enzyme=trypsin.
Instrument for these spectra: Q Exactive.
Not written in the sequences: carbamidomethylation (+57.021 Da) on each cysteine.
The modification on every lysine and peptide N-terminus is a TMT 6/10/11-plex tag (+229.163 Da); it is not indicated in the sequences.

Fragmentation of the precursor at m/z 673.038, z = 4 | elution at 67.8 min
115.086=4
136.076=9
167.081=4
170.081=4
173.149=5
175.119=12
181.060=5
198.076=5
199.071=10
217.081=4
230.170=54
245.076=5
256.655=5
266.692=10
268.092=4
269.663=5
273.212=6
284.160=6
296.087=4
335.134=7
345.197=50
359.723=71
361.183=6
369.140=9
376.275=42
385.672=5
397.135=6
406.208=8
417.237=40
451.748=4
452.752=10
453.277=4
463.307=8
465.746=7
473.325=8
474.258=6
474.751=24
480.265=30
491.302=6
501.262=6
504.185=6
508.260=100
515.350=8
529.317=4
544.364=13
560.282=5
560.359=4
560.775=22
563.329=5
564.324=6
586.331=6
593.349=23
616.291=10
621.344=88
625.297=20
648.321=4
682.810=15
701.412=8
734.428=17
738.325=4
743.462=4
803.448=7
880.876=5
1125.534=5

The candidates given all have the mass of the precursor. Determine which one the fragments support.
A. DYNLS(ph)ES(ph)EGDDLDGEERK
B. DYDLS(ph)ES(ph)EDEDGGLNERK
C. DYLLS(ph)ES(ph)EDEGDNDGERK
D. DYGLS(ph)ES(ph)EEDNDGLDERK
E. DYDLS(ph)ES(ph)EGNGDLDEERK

Result: C, DYLLS(ph)ES(ph)EDEGDNDGERK. Counting the matched b and y ions gives 4 for A, 4 for B, 10 for C, 4 for D and 4 for E.

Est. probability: 99%
Ion assignments: 136.076 [imm(Y)], 217.081 [int. ED-28], 230.170 [intact tag], 245.076 [int. ED], 266.692 [y2^2+], 345.197 [b1], 359.723 [y4^2+], 376.275 [y1], 417.237 [y5^2+], 465.746 [y6-17^2+], 474.258 [y6^2+], 480.265 [a2], 508.260 [b2], 515.350 [y2-17], 560.282 [y8^2+], 593.349 [a3], 616.291 [y9-17^2+], 621.344 [b3], 701.412 [y4-17], 734.428 [b4], 738.325 [y11-17^2+], 803.448 [b5-98]